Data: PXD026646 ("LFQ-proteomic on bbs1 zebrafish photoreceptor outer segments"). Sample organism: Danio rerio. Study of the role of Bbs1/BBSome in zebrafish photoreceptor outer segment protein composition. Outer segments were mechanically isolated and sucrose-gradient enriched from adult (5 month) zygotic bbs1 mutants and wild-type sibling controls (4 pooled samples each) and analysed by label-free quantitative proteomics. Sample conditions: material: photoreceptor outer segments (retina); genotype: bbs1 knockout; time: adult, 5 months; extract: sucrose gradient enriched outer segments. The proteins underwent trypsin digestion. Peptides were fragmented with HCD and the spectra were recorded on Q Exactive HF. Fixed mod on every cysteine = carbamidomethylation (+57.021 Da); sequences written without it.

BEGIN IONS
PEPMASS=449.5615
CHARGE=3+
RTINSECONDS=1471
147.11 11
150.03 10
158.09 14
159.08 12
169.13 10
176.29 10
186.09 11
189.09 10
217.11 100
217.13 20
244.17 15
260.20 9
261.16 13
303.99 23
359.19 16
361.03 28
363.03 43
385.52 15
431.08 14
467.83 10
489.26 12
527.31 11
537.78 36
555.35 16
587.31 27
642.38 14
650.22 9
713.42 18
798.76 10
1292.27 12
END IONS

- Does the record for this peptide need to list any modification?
  Negative.

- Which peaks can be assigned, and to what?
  [(147.11, "y_1 +K"), (261.16, "y_2 +N"), (587.31, "y_5 +PQT"), (489.26, "y_8^2+ +FDK"), (537.78, "y_9^2+ +P"), (159.08, "b_2 +AS")]

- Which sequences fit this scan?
  ASNPFDKPQTNK (secure)

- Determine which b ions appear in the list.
  b2.

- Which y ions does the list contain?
  y1, y2, y5, y8 and y9.

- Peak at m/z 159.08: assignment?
  m/z 159.08: b_2, the first 2 residues (AS), charge 1+.